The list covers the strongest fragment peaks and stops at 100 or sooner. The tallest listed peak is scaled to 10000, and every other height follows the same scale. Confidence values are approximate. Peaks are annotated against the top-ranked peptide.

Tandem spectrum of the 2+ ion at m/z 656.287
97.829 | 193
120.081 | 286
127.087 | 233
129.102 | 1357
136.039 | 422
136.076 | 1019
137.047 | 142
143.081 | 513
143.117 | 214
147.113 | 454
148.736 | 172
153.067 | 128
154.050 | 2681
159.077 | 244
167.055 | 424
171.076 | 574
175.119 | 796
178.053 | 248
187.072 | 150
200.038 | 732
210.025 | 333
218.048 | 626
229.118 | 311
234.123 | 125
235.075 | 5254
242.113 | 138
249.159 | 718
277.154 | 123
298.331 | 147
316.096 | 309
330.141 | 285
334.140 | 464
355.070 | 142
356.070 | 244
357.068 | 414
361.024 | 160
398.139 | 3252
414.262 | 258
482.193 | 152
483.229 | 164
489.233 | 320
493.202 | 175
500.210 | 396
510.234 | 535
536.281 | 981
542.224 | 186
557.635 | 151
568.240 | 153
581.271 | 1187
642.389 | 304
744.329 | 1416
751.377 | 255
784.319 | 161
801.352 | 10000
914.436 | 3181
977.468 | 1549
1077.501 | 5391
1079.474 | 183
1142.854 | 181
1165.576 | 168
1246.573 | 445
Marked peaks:
175.119  y1
510.234  y3
581.271  y4
744.329  y5
801.352  y6
914.436  y7
1077.501  y8
235.075  b2
398.139  b3
568.240  b5
330.141  y2-NH3
171.076  b2-CH4SO
334.140  b3-CH4SO
249.159  YI-CO internal
277.154  YI internal
136.076  immonium Y
Best hit: SM(ox)YIGYAYD(cam)R
Assignment confidence: 0.75
Measured neutral mass: 1310.559 Da

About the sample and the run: The sample originates from Flavobacterium johnsoniae. Digestion enzyme: trypsin. The measurements were made on Q Exactive Plus. The software merged each recognised isotope cluster into one peak at charge 1.